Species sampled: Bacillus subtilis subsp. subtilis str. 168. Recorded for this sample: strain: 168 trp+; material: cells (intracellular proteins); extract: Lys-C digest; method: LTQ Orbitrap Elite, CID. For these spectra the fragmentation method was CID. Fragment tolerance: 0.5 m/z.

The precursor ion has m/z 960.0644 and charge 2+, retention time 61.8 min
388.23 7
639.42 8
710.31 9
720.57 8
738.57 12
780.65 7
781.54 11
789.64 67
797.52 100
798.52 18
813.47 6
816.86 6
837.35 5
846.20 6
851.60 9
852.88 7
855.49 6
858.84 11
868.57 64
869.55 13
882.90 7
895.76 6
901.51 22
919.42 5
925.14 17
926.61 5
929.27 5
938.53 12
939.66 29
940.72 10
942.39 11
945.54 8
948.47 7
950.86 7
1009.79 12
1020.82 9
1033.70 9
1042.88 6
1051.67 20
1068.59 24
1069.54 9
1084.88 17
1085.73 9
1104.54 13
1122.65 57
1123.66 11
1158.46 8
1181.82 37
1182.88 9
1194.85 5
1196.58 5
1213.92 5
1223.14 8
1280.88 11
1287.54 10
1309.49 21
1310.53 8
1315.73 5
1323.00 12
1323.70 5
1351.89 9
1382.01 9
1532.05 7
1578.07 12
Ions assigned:
797.52 y(7)
789.64 y(15)^2
868.57 y(8)
1122.65 b(11)
1181.82 y(11)
939.66 y(9)
1068.59 y(10)
1051.67 b(10)
798.52 y(7) 13C
869.55 y(8) 13C
738.57 b(7)
1578.07 y(15)
1123.66 b(11) 13C
1280.88 y(12)
940.72 y(9) 13C
1382.01 y(13)
851.60 b(8)
1182.88 y(11) 13C
1033.70 b(10)-18
1069.54 y(10) 13C
639.42 b(6)
720.57 b(7)-18
388.23 y(3)
1532.05 b(15)
846.20 y(16)^2
1315.73 b(13)-18
Candidates:
  DLIPVTVIEAAPNVVLQK - near certain
Molecular formula: C88H151N21O26 | Theoretical neutral mass: 1918.1139 Da | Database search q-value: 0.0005 | Peptide ends: one end was not made by the enzyme